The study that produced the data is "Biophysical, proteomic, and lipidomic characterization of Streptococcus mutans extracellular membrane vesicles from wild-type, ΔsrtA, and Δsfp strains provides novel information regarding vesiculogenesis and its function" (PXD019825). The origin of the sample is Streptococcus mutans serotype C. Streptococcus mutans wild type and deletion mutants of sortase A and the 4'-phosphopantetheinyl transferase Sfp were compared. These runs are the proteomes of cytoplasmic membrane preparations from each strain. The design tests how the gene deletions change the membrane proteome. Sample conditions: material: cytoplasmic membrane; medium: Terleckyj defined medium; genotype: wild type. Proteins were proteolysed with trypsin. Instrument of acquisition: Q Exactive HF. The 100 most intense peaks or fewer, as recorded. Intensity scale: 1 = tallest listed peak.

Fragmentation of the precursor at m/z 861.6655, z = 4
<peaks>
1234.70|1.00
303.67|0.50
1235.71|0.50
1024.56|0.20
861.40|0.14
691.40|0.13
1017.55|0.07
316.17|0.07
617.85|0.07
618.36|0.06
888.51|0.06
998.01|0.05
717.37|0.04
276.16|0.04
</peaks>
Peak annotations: 276.16 y2 +EK, 691.40 y6, 1024.56 y9 +YGI, 1234.70 y11 +PI, 617.85 y11(2+), 316.17 b3 +IAM, 618.36 y11(2+) M+1, 1235.71 y11 M+1
Proposed sequence: IAMAFDTDDNEQVGQTTSDGIPIYGISSIKEK
Match probability: 0.60
Neutral mass: 3442.633 Da